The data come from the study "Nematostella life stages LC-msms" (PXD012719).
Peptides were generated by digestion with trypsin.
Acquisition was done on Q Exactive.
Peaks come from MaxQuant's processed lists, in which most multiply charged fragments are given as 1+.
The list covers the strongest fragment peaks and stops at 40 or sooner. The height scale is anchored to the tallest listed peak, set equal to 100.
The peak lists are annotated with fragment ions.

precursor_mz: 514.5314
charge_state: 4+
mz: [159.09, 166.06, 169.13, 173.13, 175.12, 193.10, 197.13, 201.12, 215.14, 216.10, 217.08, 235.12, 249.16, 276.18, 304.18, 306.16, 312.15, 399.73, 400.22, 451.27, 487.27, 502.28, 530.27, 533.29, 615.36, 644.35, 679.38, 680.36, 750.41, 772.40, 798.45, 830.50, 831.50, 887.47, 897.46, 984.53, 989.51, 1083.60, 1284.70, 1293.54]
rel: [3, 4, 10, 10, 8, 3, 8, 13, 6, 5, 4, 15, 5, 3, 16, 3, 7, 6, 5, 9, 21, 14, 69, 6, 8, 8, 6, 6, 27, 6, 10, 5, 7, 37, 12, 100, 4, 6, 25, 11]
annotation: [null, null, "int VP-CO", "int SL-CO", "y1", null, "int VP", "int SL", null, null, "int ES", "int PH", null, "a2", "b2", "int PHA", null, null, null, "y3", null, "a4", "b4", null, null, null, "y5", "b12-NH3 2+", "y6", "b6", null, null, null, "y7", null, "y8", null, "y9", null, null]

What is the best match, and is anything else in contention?
  RFPELESLVPHALDYIR	99%

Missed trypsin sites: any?
Missed cleavages: 1; C-terminal to R1.

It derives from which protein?
U4/U6 small nuclear ribonucleoprotein Prp31 (NEMVEDRAFT_v1g193135, A7SSP9), residues 117 to 133.

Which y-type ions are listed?
y1, y3, y5, y6, y7, y8 and y9.

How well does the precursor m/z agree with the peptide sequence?
The error is +0.8 ppm relative to the theoretical m/z of 514.5310.